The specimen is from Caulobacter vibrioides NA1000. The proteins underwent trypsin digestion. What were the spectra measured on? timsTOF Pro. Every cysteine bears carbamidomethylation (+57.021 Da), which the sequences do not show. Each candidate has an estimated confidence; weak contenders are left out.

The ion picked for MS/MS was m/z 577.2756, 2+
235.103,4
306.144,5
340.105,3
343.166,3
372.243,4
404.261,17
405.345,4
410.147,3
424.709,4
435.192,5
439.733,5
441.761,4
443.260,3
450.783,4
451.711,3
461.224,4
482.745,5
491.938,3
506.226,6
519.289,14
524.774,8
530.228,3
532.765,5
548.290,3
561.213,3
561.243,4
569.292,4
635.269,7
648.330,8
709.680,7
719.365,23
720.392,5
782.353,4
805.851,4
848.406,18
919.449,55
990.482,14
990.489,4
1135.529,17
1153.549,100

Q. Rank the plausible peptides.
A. YAAEAEN(+0.98)TKR
Assignment confidence: 99%
Runners-up: none close

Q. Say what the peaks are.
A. 1153.549 is prec | 919.449 is y8 | 719.365 is y6 | 848.406 is y7 | 404.261 is y3 | 519.289 is y4 | 990.482 is y9 | 648.330 is y5 | 635.269 is b6 | 506.226 is b5 | 435.192 is b4 | 306.144 is b3 | 424.709 is y7++ | 451.711 is y8-NH3++